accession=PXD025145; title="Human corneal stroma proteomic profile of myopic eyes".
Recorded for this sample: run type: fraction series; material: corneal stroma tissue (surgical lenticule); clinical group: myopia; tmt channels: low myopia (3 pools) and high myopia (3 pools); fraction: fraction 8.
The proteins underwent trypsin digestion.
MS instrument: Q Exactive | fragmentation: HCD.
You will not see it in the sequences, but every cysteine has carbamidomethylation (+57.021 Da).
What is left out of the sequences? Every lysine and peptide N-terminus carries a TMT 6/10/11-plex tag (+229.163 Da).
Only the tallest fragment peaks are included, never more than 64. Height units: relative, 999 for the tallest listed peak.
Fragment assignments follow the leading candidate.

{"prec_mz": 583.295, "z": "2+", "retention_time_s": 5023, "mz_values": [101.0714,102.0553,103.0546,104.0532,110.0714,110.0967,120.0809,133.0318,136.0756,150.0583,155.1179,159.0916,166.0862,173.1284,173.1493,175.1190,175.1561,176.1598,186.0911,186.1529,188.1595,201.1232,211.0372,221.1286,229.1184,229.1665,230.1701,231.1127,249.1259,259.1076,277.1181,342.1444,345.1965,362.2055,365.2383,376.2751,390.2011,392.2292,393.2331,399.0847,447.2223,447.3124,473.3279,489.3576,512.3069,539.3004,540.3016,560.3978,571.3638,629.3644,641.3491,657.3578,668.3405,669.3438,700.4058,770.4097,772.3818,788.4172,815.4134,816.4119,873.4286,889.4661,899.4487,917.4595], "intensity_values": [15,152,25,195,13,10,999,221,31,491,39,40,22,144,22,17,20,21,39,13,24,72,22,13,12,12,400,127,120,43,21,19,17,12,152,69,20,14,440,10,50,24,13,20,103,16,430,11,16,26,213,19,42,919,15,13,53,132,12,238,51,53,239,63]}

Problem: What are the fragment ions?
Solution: y1 +M (150.0583) | y2 +V (249.1259) | b1 +Y (393.2331) | b2 +F (540.3016) | b3 +E (669.3438) | b4 +F (816.4119) | b5 +T (917.4595) | b5-H2O (899.4487) | a1 (365.2383) | a2 (512.3069) | a3 (641.3491) | a4 (788.4172) | a5 (889.4661) | internal TV-CO (173.1284) | internal TV (201.1232) | internal FE-H2O (259.1076) | internal FE (277.1181) | E immonium (102.0553) | M immonium (104.0532) | F immonium (120.0809) | Y immonium (136.0756) | intact tag (230.1701)

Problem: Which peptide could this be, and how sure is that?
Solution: YFEFTVM
P(correct): 98%
Other candidates: none

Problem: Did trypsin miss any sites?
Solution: No missed sites.

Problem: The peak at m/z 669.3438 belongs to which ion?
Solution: The m/z 669.3438 peak is b3, meaning the first 3 residues (YFE), charge 1+.

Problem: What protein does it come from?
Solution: Thrombospondin-4 (THBS4, P35443), residues 86 to 92.

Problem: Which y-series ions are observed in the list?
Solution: y1 and y2.